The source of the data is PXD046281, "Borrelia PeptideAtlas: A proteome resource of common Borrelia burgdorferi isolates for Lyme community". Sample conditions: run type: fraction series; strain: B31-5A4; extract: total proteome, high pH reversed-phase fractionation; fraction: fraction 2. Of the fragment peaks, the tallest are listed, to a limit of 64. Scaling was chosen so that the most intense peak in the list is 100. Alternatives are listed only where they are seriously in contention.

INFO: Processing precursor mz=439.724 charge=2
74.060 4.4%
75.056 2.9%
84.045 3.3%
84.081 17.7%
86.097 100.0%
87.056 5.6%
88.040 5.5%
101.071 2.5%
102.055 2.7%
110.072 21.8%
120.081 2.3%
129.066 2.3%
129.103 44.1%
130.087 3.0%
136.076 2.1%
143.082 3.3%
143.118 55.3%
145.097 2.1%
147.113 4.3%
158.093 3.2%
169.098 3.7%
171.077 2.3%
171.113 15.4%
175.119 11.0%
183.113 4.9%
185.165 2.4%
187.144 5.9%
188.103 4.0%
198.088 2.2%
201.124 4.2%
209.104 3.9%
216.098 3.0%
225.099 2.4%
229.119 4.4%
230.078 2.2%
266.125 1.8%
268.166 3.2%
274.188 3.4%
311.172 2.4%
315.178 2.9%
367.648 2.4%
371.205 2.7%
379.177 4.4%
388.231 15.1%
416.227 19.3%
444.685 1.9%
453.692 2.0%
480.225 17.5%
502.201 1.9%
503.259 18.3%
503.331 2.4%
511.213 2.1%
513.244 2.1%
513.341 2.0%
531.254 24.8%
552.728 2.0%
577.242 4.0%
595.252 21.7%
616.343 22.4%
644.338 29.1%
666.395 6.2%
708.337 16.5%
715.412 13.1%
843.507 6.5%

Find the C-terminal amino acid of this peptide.
Arginine, i.e. R.

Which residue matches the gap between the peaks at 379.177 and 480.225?
Observed 101.048, residue mass 101.048, matched to threonine (T).

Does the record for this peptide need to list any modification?
Yes - oxidation on M7.

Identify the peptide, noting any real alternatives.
{"GILDTGM(ox)R": "near certain, 99%"}

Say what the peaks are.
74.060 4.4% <imm. T>
75.056 2.9% <?>
84.045 3.3% <?>
84.081 17.7% <?>
86.097 100.0% <imm. L/I>
87.056 5.6% <?>
88.040 5.5% <imm. D>
101.071 2.5% <?>
102.055 2.7% <?>
110.072 21.8% <?>
120.081 2.3% <?>
129.066 2.3% <?>
129.103 44.1% <?>
130.087 3.0% <?>
136.076 2.1% <?>
143.082 3.3% <?>
143.118 55.3% <a2+>
145.097 2.1% <?>
147.113 4.3% <?>
158.093 3.2% <y1-NH3+>
169.098 3.7% <?>
171.077 2.3% <?>
171.113 15.4% <b2+>
175.119 11.0% <y1+>
183.113 4.9% <?>
185.165 2.4% <?>
187.144 5.9% <?>
188.103 4.0% <?>
198.088 2.2% <?>
201.124 4.2% <internal LD-CO>
209.104 3.9% <?>
216.098 3.0% <?>
225.099 2.4% <?>
229.119 4.4% <internal LD>
230.078 2.2% <?>
266.125 1.8% <?>
268.166 3.2% <?>
274.188 3.4% <?>
311.172 2.4% <?>
315.178 2.9% <y3-CH4SO+>
367.648 2.4% <?>
371.205 2.7% <?>
379.177 4.4% <y3+>
388.231 15.1% <?>
416.227 19.3% <y4-CH4SO+>
444.685 1.9% <?>
453.692 2.0% <?>
480.225 17.5% <y4+>
502.201 1.9% <?>
503.259 18.3% <?>
503.331 2.4% <?>
511.213 2.1% <?>
513.244 2.1% <?>
513.341 2.0% <?>
531.254 24.8% <y5-CH4SO+>
552.728 2.0% <?>
577.242 4.0% <y5-H2O+>
595.252 21.7% <y5+>
616.343 22.4% <?>
644.338 29.1% <y6-CH4SO+>
666.395 6.2% <?>
708.337 16.5% <y6+>
715.412 13.1% <?>
843.507 6.5% <?>

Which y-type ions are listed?
y1, y3, y4, y5 and y6.

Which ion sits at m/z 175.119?
m/z 175.119 corresponds to y1+, i.e. the last residue (R), charge 1+.

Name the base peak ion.
The ion imm. L/I accounts for m/z 86.097: the immonium ion of leucine or isoleucine.

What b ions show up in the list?
b2.